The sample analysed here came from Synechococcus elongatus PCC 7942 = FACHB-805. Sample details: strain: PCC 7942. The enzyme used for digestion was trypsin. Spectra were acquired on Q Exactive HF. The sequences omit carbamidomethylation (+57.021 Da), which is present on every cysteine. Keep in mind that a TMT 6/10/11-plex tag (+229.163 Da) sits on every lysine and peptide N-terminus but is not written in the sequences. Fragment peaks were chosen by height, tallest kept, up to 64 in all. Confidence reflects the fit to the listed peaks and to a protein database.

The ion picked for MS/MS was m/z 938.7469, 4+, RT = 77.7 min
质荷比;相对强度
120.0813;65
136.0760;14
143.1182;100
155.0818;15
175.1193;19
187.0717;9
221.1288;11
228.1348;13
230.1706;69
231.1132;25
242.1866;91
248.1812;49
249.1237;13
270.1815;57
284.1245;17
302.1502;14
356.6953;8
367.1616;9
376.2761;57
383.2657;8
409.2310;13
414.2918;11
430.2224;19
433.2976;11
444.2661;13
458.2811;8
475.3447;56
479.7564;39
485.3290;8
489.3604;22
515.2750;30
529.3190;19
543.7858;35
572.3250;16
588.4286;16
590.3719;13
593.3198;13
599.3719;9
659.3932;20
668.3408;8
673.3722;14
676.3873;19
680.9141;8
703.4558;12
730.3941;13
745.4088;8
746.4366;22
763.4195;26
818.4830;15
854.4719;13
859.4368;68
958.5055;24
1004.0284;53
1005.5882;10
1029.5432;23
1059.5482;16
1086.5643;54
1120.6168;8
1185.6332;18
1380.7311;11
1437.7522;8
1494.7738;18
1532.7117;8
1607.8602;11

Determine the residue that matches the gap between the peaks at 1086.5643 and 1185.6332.
The match is valine (V): gap 99.0689, residue mass 99.0684.

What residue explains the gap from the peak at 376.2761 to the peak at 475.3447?
The gap equals 99.0686 and corresponds to valine (V), which has a residue mass of 99.0684.

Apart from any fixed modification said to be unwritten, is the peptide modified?
Nope.

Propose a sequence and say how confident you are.
VDGATGEVAGVFTAIQPSDTDMGGKEAVDVK, 98%

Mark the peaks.
120.0813 immonium F | 228.1348 int(VAG) | 230.1706 intact tag | 376.2761 y1 | 444.2661 b2 | 475.3447 y2 | 572.3250 b4 | 590.3719 y3 | 673.3722 b5 | 680.9141 y9++ | 730.3941 b6 | 746.4366 y10++ | 854.4719 y12++ | 859.4368 b7 | 958.5055 b8 | 1004.0284 y15++ | 1029.5432 b9 | 1059.5482 y16-NH3++ | 1086.5643 b10 | 1185.6332 b11

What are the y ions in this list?
y1, y2, y3, y9, y10, y12 and y15.

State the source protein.
Photosystem II extrinsic protein O (psbO, P11472), residues 233 to 263.

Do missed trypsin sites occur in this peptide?
1: after K25.

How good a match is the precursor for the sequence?
A theoretical m/z of 938.7471 puts the error at -0.3 ppm.